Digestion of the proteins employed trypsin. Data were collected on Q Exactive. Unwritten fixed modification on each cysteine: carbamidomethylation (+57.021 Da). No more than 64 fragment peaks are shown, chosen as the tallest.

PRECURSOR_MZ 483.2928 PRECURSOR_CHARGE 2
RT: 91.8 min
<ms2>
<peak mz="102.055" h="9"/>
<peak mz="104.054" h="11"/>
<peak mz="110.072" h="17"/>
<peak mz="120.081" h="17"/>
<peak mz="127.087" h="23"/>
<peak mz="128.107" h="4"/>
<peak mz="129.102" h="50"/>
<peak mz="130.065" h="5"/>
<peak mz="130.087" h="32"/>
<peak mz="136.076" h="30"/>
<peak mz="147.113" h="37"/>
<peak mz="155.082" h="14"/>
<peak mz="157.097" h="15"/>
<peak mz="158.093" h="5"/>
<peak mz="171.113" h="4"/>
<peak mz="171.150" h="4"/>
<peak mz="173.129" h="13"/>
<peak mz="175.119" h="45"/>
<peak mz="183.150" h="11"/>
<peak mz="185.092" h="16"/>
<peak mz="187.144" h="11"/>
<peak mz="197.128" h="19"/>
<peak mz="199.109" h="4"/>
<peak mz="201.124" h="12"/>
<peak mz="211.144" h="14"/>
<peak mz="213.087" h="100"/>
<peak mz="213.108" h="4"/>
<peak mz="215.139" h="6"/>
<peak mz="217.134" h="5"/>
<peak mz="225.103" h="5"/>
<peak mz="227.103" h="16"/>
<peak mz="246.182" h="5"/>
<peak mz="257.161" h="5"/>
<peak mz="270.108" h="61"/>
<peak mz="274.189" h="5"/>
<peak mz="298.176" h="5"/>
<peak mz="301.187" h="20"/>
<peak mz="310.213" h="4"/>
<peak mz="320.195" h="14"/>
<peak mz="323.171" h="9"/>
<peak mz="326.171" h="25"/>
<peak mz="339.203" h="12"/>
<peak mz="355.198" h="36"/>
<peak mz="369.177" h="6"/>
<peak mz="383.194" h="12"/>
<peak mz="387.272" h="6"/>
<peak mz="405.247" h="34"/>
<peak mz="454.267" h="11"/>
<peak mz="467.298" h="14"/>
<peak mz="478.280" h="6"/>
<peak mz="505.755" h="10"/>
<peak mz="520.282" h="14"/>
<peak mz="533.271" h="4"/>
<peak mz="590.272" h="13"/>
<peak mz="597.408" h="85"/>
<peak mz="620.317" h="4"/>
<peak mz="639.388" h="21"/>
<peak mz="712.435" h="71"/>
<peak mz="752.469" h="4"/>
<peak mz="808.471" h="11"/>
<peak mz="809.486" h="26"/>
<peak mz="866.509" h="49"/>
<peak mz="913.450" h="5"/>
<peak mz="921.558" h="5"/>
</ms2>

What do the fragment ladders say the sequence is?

For precursor m/z 483.2928 and charge 2+: neutral mass 964.571 Da.

Start at 19.018 (water plus a proton) and follow the y series from the C-terminus:
y1 175.119: +156.101 = R
y2 274.189: +99.070 = V
y3 387.272: +113.083 = L/I
y5 597.408: +210.136 = a gap that fits L/I + P (order open)
y6 712.435: +115.027 = D
y7 809.486: +97.051 = P
y8 866.509: +57.023 = G
Gap between the last y ion and the whole peptide (MH+): 99.07 = V

b series (read from the N-terminus; start 1.007, a proton):
b? 157.097: +156.090 = a gap that fits R, or G + V (order open)
b? 369.177: +212.080 = a gap that fits D + P (order open)

These steps get as far as VGPD{210.136}LVR, leaving the gaps open. I and L are not distinguished.

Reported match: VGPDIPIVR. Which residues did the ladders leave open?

IP weighs 210.137, for the gap of 210.136.
The whole peptide comes to 964.571 Da, against 964.571 measured.

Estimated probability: 0.99
Ions assigned: y5 (597.408); y6 (712.435); GPD internal (270.108); a2 (129.102); y8 (866.509); y1 (175.119); y7++ (405.247); y7 (809.486); PDI internal (326.171); b2 (157.097); y4-NH3 (467.298); GPDI internal (383.194); b4 (369.177); y3 (387.272); y1-NH3 (158.093); y2-NH3 (257.161); y2 (274.189); PIV internal (310.213)